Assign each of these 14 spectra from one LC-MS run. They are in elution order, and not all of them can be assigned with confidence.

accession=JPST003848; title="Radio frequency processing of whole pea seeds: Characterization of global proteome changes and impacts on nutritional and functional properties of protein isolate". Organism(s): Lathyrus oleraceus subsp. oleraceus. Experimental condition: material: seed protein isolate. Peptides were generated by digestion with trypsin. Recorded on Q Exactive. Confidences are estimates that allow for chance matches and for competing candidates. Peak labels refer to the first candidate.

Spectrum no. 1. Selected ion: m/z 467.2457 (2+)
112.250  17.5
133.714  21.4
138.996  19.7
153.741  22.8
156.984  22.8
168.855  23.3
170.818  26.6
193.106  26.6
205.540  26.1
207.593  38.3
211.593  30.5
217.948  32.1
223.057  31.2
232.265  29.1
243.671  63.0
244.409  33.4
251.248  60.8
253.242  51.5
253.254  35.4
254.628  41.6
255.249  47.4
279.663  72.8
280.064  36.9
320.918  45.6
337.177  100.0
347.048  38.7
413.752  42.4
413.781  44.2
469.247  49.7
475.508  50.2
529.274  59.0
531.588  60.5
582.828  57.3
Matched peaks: none
Peptide candidates: no confident match

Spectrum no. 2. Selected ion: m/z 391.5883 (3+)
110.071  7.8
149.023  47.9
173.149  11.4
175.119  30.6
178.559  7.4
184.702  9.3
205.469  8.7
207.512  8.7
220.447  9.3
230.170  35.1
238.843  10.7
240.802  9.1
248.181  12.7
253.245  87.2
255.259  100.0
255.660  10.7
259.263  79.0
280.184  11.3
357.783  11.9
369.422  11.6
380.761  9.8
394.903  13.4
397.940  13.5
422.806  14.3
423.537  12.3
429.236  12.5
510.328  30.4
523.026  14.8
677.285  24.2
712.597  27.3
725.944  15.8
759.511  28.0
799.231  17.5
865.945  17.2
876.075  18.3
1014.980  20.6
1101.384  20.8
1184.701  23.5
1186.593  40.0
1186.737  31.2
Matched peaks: none
Peptide candidates: unassigned

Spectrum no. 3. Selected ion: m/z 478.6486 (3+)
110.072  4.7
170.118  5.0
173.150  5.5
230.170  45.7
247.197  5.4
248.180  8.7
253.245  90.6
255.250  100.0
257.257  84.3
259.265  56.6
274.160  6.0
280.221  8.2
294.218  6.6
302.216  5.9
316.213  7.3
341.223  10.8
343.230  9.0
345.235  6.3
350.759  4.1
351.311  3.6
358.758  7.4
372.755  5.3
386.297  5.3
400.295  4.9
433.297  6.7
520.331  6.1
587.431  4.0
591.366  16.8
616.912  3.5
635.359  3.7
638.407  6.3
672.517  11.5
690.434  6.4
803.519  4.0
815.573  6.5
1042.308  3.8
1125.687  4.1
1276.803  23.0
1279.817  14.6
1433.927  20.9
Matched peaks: none
Peptide candidates: unknown

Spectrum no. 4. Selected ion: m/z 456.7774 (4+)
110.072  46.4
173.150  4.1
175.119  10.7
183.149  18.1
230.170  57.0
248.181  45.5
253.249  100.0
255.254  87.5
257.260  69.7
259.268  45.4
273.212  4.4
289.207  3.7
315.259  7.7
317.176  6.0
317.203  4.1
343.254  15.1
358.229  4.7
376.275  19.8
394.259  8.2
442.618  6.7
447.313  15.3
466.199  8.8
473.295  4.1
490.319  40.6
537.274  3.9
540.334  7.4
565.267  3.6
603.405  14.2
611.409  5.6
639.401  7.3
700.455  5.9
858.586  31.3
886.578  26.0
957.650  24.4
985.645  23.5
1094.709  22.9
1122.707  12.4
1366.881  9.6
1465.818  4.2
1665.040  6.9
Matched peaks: none
Peptide candidates: none found

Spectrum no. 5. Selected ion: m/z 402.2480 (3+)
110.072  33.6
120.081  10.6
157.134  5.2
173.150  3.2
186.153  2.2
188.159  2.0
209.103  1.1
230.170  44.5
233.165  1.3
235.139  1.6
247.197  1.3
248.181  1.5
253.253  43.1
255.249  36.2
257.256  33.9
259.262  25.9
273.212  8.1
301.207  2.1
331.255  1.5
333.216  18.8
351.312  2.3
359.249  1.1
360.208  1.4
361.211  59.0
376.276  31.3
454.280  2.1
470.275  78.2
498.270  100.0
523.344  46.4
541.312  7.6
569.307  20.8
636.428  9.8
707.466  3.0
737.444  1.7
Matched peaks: none
Peptide candidates: no confident match

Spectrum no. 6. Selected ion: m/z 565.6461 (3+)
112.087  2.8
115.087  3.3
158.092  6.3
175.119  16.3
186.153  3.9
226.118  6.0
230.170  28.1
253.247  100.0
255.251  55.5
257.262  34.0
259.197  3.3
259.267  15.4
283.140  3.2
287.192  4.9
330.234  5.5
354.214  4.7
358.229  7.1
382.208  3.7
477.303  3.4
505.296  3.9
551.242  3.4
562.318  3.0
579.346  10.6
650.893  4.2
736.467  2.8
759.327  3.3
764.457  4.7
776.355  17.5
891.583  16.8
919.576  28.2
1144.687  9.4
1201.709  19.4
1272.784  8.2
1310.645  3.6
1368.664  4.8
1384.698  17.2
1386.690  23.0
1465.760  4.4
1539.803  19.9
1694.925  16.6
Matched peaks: y1 (175.119), y5 (551.242), y7 (776.355), b1 (287.192), b2 (358.229), b3 (505.296), b4 (562.318), b5 (919.576), b7 (1144.687), b8 (1201.709), b9^2+ (650.893), y1-17 (158.092), y7-17 (759.327), a1 (259.197), a2 (330.234), a3 (477.303), a5 (891.583), precursor (1694.925), PQG internal (283.140), PQGV internal (382.208), imm(R-17) (112.087), tag ion (230.170)
Peptide candidates:
1) [+229.1629]-GAFGK[+229.1629]PQGVC[+45.9877]AR - very likely

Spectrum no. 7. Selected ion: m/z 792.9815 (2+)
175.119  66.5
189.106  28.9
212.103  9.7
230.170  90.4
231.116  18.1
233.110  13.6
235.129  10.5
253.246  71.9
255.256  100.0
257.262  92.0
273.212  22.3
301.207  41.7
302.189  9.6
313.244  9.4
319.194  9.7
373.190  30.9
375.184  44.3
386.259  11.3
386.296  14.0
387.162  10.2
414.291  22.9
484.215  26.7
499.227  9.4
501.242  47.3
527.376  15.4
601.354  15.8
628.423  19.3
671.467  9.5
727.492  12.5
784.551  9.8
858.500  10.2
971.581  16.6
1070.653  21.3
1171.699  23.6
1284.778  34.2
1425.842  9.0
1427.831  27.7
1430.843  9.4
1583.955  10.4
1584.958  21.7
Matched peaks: y1 (175.119), b1 (301.207), b2 (414.291), a1 (273.212), a2 (386.296), precursor (1584.958), tag ion (230.170)
Peptide candidates:
1) [+229.1629]-ALVPVVC[+45.9877]INLLR - toss-up

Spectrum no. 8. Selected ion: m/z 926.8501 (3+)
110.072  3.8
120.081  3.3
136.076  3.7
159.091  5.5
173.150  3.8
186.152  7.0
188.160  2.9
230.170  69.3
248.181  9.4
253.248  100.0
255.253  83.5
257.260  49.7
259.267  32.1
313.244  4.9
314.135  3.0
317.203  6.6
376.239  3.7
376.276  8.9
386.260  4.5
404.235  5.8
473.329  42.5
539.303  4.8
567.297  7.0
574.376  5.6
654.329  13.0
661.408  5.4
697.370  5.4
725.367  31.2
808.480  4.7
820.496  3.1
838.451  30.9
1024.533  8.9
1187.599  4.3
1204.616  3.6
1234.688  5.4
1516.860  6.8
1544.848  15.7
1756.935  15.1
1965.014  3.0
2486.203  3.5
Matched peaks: y1 (376.276), y2 (473.329), y3 (574.376), y4 (661.408), y5 (808.480), y9 (1234.688), b1 (317.203), b2 (404.235), b3 (567.297), b4 (654.329), b5 (725.367), b6 (838.451), b7 (1024.533), b8 (1187.599), b9 (1544.848), b11 (1756.935), a2 (376.239), a3 (539.303), a5 (697.370), a9 (1516.860), PDT internal (314.135), LWYK(+229.16) internal (820.496), imm(F) (120.081), imm(Y) (136.076), imm(W) (159.091), tag ion (230.170)
Peptide candidates:
1) (+229.16)-SSYSALWYK(+229.16)PDTLFSTPK(+229.16) - near certain
Modifications: a TMT 6/10/11-plex tag on the N-terminus, a TMT 6/10/11-plex tag on K9 and a TMT 6/10/11-plex tag on K18
Mass error: +1.3 ppm
Bond coverage: 15 of 17
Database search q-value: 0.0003
Order taken from the database: P10-D11, T12-L13

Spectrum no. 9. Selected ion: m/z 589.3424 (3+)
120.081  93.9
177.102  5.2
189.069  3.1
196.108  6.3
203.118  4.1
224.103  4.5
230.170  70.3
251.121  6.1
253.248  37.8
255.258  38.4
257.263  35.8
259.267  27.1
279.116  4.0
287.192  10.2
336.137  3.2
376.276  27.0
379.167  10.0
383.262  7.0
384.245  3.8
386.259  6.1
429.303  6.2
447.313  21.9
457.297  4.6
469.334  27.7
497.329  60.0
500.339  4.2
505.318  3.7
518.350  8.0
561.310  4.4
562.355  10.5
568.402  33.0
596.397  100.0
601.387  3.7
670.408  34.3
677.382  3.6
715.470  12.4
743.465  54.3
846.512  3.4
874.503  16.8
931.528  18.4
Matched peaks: none
Peptide candidates: unidentified

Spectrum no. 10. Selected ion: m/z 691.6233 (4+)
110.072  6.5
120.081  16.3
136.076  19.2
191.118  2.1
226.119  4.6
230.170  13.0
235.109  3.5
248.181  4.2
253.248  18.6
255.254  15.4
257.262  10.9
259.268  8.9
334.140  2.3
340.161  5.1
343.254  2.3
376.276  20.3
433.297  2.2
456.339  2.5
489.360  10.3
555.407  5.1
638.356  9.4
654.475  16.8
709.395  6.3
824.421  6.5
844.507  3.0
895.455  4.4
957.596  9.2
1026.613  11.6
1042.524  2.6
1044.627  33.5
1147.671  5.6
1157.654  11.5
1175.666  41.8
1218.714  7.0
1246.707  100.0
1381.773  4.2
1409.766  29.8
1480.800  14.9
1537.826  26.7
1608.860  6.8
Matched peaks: none
Peptide candidates: unidentified

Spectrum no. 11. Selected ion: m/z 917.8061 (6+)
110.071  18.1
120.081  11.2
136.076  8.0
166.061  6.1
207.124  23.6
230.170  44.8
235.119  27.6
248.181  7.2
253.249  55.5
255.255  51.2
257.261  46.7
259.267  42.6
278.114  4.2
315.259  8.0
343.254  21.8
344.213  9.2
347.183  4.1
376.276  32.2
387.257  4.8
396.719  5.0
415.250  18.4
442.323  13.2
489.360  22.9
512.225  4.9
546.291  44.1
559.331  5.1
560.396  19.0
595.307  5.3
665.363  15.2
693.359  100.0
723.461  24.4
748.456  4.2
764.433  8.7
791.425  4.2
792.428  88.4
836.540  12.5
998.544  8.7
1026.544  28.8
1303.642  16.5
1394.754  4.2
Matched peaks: none
Peptide candidates: not identified

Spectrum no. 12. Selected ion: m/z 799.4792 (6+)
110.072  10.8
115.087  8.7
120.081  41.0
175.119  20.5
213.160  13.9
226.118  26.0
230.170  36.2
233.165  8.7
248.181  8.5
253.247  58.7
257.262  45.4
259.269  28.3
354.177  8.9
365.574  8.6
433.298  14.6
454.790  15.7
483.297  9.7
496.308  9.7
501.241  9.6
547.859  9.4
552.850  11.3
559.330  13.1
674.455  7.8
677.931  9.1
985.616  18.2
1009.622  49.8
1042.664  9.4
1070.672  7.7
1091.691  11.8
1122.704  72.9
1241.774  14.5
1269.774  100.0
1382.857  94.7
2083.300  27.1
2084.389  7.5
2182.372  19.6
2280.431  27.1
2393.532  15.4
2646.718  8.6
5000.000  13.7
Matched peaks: y1 (175.119), y4 (501.241), y14^2+ (985.616), y15 (2083.300), y16 (2182.372), y16^2+ (1091.691), b2 (674.455), b4^2+ (454.790), b5 (1009.622), b6 (1122.704), b7 (1269.774), b8 (1382.857), b5-18^2+ (496.308), b6-18^2+ (552.850), a7 (1241.774), LV internal (213.160), PQ internal (226.118), PQQ internal (354.177), imm(H) (110.072), imm(F) (120.081), tag ion (230.170)
Peptide candidates:
1) (+229.16)-SK(+229.16)PHTIFLPQQTDADFILVVLSGK(+229.16)AILTVLK(+229.16)PNDR - very likely
Modifications: a TMT 6/10/11-plex tag on the N-terminus, a TMT 6/10/11-plex tag on K2, a TMT 6/10/11-plex tag on K24 and a TMT 6/10/11-plex tag on K31
Mass error: +1.6 ppm
Bond coverage: 11 of 34
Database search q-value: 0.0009
Order taken from the database: S1-K2, P3-H4, P9-V19, S22-K31, P32-D34

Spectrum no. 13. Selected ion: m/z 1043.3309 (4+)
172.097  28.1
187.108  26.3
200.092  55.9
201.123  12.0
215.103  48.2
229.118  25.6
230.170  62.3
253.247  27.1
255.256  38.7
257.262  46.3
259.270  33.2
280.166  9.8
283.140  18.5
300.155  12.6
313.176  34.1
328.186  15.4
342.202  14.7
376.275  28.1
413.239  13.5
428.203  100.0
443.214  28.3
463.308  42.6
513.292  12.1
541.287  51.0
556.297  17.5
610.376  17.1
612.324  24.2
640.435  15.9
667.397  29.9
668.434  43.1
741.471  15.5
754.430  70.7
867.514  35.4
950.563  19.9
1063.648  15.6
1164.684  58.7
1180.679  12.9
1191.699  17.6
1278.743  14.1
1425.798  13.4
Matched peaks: none
Peptide candidates: unidentified

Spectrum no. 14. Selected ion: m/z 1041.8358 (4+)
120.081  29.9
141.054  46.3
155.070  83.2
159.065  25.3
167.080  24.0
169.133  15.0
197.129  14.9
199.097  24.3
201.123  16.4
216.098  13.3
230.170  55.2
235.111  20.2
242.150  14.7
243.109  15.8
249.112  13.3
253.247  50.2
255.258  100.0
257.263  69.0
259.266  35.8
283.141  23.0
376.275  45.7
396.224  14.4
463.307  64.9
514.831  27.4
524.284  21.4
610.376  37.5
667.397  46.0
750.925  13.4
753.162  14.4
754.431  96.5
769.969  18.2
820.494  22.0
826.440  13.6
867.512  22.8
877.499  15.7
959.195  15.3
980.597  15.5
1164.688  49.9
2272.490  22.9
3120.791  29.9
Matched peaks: none
Peptide candidates: unassigned